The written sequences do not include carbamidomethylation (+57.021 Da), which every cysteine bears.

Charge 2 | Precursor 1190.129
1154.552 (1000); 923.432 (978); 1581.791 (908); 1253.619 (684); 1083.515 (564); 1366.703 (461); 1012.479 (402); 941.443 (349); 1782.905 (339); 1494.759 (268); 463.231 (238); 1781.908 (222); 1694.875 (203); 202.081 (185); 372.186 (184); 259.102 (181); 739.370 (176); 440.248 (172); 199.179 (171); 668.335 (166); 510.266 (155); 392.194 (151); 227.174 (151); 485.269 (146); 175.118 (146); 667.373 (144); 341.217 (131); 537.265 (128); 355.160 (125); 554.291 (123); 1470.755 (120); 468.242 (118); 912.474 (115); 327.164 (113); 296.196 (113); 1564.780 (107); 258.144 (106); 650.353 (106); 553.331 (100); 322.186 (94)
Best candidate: ILNSGLSISQLVAAAW(+15.99)ASASTFR (prob. 75%); else other (prob. 25%)
Observed mass: 2378.243 Da
Identified fragments:
1154.552 (1000) y11; 923.432 (978) y8-H2O; 1581.791 (908) y15; 1253.619 (684) y12; 1083.515 (564) y10; 1366.703 (461) y13; 1012.479 (402) y9; 941.443 (349) y8; 1782.905 (339) y17 13C; 1494.759 (268) y14; 463.231 (238) ?; 1781.908 (222) y17; 1694.875 (203) y16; 202.081 (185) internal NS; 372.186 (184) internal LNSG; 259.102 (181) internal NSG; 739.370 (176) y7; 440.248 (172) ?; 199.179 (171) a2; 668.335 (166) y6; 510.266 (155) y4; 392.194 (151) ?; 227.174 (151) b2; 485.269 (146) b5; 175.118 (146) y1; 667.373 (144) b7-H2O; 341.217 (131) b3; 537.265 (128) ?; 355.160 (125) ?; 554.291 (123) ?; 1470.755 (120) ?; 468.242 (118) b5-NH3; 912.474 (115) ?; 327.164 (113) ?; 296.196 (113) ?; 1564.780 (107) y15-NH3; 258.144 (106) internal SGL; 650.353 (106) ?; 553.331 (100) ?; 322.186 (94) y2

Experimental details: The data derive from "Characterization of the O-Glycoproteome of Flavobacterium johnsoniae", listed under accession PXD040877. This one is from Flavobacterium johnsoniae UW101. Proteolysis: trypsin. Measured on Orbitrap Fusion Lumos.